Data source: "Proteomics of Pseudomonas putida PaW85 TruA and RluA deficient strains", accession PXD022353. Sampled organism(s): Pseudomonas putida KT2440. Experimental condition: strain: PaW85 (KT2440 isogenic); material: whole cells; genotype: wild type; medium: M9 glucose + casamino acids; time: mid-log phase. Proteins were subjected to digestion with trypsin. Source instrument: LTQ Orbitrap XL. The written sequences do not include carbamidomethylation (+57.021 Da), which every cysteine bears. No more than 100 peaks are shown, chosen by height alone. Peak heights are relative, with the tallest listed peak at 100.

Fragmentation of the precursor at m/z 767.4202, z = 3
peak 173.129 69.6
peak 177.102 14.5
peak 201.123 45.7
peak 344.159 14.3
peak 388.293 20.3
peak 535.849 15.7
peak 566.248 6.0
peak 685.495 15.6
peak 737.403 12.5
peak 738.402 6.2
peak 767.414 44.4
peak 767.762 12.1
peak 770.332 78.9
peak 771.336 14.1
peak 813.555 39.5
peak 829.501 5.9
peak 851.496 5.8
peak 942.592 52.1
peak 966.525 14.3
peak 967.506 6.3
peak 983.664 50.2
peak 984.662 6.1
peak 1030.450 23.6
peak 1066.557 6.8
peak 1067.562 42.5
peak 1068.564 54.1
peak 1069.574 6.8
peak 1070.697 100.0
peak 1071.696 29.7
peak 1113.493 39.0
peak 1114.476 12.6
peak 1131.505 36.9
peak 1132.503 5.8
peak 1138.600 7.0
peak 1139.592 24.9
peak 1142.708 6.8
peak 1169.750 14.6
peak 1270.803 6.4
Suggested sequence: KYDFSEPYTVSGIQALILKK
ID confidence: fairly high
Theoretical neutral mass: 2299.2464 Da; Backbone bonds with an ion: 8 of 19; Order taken from the database: K1-E6, P7-Y8, G12-I13, A15-I17, L18-K20
Peak identities:
173.129 → internal TV-CO
201.123 → internal TV
388.293 → y3
535.849 → y10^2+
566.248 → b9^2+
685.495 → y6
770.332 → b6
771.336 → b6 isotope
813.555 → y7
983.664 → y9
984.662 → y9 isotope
1030.450 → b8
1068.564 → b19-H2O^2+
1070.697 → y10
1071.696 → y10 isotope
1113.493 → b9-H2O
1114.476 → b9-NH3
1131.505 → b9
1132.503 → b9 isotope
1169.750 → y11
1270.803 → y12